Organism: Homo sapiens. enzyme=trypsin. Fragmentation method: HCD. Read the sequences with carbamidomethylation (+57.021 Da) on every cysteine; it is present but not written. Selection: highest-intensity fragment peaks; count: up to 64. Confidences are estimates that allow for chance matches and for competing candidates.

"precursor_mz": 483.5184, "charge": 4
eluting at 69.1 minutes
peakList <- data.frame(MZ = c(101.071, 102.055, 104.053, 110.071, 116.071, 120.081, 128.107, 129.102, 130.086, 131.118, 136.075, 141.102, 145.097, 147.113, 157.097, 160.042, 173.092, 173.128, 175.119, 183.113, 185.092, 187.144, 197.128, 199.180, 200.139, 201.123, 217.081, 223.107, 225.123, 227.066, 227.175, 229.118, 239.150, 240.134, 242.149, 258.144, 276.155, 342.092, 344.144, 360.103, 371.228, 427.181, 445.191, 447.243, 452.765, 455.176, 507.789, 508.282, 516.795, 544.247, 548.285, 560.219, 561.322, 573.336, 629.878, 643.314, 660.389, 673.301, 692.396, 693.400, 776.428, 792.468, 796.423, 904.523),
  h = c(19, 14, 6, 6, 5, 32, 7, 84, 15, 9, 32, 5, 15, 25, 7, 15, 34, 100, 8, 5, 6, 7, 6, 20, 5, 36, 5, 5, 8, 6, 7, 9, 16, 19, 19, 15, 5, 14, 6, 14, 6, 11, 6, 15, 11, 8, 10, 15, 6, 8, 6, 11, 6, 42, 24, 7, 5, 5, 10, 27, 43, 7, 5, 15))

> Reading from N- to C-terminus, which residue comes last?
Residue: lysine (K).

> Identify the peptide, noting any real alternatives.
* TVEDDLLLQKPFQKEK	99%

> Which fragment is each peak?
173.13 (a2) | 129.10 (y1-H2O) | 776.43 (y6) | 573.34 (y9++) | 201.12 (b2) | 120.08 (F immonium) | 147.11 (y1) | 629.88 (y10++) | 199.18 (int(LL-CO)) | 242.15 (int(LQ)) | 101.07 (Q immonium) | 508.28 (y8-NH3++) | 904.52 (y7) | 258.14 (y2-H2O) | 130.09 (y1-NH3) | 360.10 (int(EDD)) | 102.06 (E immonium) | 342.09 (int(EDD-H2O)) | 560.22 (b5) | 452.77 (y7++) | 427.18 (b4-H2O) | 507.79 (y8-H2O++) | 229.12 (int(VE)) | 227.18 (int(LL)) | 445.19 (b4) | 516.80 (y8++) | 344.14 (int(VED)) | 276.16 (y2) | 183.11 (b2-H2O) | 673.30 (b6)

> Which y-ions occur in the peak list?
y1, y2, y6, y7, y8, y9 and y10.